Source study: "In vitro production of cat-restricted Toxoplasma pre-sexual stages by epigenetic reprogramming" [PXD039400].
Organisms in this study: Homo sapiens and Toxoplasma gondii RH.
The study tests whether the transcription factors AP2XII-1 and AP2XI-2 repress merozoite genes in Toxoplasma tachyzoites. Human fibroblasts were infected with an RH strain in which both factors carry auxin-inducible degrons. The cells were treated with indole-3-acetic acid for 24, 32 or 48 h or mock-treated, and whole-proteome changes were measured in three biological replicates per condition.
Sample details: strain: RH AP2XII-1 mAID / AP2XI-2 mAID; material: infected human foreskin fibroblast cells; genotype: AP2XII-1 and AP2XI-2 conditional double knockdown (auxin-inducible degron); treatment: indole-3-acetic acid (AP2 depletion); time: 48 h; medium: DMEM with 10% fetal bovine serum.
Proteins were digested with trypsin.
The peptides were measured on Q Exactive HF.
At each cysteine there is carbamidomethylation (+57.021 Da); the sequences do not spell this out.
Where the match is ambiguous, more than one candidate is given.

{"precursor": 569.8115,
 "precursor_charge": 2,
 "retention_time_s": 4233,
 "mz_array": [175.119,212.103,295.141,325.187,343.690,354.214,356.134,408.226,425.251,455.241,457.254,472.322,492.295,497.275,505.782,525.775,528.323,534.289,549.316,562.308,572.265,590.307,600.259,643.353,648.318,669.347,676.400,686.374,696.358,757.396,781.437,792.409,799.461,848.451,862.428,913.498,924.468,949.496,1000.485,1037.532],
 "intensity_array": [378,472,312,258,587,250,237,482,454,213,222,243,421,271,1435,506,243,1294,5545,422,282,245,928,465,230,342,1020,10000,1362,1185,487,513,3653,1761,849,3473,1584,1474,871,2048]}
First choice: AGPNLHGFIGR, firm
Molecular formula: C51H79N17O13; Calculated monoisotopic mass: 1137.6043 Da; Error: +3.6 ppm; Neutral mass: 1137.608 Da; Residues the ladder does not order: F8-G10
Annotated peaks: y1 175.12, y4 492.30, y5 549.32, y6 686.37, y6 2+ 343.69, y7 799.46, y8 913.50, y8 2+ 457.25, y9 2+ 505.78, y10 2+ 534.29, b6 590.31, y6-NH3 669.35, y10-NH3 2+ 525.78, a6 562.31, PN internal 212.10, PNL internal 325.19, LHGF internal 455.24